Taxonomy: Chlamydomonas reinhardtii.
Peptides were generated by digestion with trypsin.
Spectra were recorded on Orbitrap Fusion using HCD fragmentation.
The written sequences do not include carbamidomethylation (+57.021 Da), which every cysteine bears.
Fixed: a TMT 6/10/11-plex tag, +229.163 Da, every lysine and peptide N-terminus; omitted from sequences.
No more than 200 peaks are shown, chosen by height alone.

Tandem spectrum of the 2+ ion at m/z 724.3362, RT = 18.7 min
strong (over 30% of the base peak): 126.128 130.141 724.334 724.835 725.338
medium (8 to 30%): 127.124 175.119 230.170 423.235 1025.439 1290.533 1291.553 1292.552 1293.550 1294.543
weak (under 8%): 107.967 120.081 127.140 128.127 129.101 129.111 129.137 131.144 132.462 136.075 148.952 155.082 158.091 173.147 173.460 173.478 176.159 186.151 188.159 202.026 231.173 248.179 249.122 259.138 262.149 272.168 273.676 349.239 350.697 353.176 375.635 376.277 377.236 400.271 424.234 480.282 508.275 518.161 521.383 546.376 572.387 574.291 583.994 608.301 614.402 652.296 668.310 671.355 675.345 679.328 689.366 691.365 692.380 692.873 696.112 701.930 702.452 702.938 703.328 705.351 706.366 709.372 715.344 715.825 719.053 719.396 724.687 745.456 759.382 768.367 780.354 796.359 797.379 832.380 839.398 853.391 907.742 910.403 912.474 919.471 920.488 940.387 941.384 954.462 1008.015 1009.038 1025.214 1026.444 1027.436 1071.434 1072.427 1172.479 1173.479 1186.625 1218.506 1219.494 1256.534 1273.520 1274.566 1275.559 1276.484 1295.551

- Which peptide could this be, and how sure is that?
  FMCQGGDFTR (confidence 99%)

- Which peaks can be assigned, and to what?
  120.081 is immonium F, 126.128 is reporter, 127.124 is reporter, 128.127 is reporter, 129.111 is immonium R, 129.137 is reporter, 130.141 is reporter, 131.144 is reporter, 158.091 is y1-NH3, 175.119 is y1, 230.170 is tag ion, 231.173 is tag ion+i, 259.138 is y2-NH3, 349.239 is a1, 377.236 is b1, 423.235 is y3, 480.282 is a2, 508.275 is b2, 652.296 is y6, 668.310 is b3, 715.344 is precursor-H2O²⁺, 715.825 is precursor-NH3²⁺, 724.334 is precursor²⁺, 724.835 is precursor²⁺+i, 725.338 is precursor²⁺+2i, 768.367 is a4, 780.354 is y7, 796.359 is b4, 853.391 is b5, 910.403 is b6, 940.387 is y8, 941.384 is y8+i, 1025.439 is b7, 1026.444 is b7+i, 1071.434 is y9, 1172.479 is b8, 1173.479 is b8+i, 1256.534 is b9-NH3, 1273.520 is b9

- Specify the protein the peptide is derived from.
  Peptidyl-prolyl cis-trans isomerase (CHLRE_13g588100v5, A8HUU9), residues 94 to 103; it is shared, with other genes numbering 2.

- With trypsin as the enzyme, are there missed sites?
  No.

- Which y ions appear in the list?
  y1, y3, y6, y7, y8 and y9.